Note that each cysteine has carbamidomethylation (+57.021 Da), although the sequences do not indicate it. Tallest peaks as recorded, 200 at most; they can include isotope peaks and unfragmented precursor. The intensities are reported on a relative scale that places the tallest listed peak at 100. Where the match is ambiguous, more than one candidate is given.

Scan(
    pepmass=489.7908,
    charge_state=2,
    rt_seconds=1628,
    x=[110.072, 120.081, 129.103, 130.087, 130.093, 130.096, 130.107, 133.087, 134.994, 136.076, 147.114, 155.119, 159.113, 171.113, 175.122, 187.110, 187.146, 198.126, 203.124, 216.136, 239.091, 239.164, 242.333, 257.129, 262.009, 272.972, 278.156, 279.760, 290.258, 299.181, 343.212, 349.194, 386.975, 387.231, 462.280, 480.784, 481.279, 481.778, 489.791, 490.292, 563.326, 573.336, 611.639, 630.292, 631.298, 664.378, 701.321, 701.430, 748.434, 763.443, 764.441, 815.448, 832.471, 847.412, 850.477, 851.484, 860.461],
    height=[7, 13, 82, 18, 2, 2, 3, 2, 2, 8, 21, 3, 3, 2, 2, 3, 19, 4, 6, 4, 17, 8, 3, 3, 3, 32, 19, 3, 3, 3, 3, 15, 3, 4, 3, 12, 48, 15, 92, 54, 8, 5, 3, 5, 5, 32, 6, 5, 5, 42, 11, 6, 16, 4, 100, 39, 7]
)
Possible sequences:
#1 KSVTTLAMK: 0.99
PTMs: none
Chemical formula: C42H79N11O13S
Bond coverage: 8 of 8
From protein: Protein-arginine deiminase type-4 (PADI4, Q9UM07)
Taxon: Homo sapiens
Stretches of unproven order: none
Matched peaks: 129.103 [y1-H2O], 130.087 [y1-NH3], 147.114 [y1], 159.113 [int SV-CO], 187.110 [int SV], 198.126 [b2-H2O], 216.136 [b2], 278.156 [y2], 349.194 [y3], 462.280 [y4], 480.784 [precursor-H2O++], 481.279 [precursor-NH3++], 481.778 [precursor-NH3++ M+1], 489.791 [precursor++], 490.292 [precursor++ M+1], 563.326 [y5], 664.378 [y6], 701.430 [b7], 763.443 [y7], 764.441 [y7 M+1], 815.448 [b8-NH3], 832.471 [b8], 850.477 [y8], 851.484 [y8 M+1]

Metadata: Material from Homo sapiens was analysed. Precursor fragmentation: HCD.